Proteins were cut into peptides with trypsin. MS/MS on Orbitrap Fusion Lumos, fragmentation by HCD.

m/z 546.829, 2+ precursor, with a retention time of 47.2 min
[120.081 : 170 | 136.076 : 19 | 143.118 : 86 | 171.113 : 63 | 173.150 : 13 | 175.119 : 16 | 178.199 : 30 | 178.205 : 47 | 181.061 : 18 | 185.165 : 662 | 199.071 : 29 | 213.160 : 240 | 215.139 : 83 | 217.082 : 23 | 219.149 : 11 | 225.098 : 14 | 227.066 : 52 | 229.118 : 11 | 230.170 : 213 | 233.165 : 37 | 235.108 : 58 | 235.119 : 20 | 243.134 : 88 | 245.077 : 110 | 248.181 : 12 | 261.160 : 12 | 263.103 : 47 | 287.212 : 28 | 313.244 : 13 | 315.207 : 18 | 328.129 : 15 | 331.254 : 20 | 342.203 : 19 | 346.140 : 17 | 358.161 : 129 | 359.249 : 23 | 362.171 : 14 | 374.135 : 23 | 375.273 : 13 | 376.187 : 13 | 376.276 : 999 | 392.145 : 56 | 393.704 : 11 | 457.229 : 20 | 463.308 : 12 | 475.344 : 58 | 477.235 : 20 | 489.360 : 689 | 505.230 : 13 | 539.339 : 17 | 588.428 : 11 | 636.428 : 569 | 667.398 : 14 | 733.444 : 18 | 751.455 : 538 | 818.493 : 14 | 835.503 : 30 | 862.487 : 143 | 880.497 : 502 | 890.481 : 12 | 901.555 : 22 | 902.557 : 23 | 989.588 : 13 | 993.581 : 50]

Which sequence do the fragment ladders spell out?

The precursor sits at m/z 546.829 with charge 2+, so the neutral mass is 1091.643 Da.

The y series goes from the C-terminus, and its starting value is water plus a proton (19.018):
y1 376.276: +357.258 = K(+229.16)
y2 489.360: +113.084 = L/I
y3 636.428: +147.068 = F
y4 751.455: +115.027 = D
y5 880.497: +129.042 = E
y6 993.581: +113.084 = L/I
What remains between the final y ion and the whole peptide (MH+)? 99.07 = V

b-ion series, N-terminus onward, starting at 1.007 (a proton):
b2 213.160: +212.153 = a gap consistent with L/I + V
b3 342.203: +129.043 = E
b4 457.229: +115.026 = D
Subtracting water and the last b ion from MH+: 617.41 = an unread stretch

The matched peptide is VLEDFLK[TMT6plex], calculated mass 1091.643 Da. Telling L from I takes more than these masses.

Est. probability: 99%
Labelled peaks: y1 376.276, y2 489.360, a2 185.165, y3 636.428, y4 751.455, y5 880.497, b2 213.160, cleaved tag 230.170, Imm-F 120.081, y5-H2O 862.487, LED internal 358.161, ED internal 245.077, LE internal 243.134, LE-CO internal 215.139, DF-CO internal 235.108, EDF internal 392.145, ED-H2O internal 227.066, y6 993.581, DF internal 263.103, FL-CO internal 233.165, y1-NH3 359.249, ED-CO internal 217.082, EDF-H2O internal 374.135, b4 457.229, b3 342.203, y4-H2O 733.444, LEDF internal 505.230, DFL internal 376.187, FL internal 261.160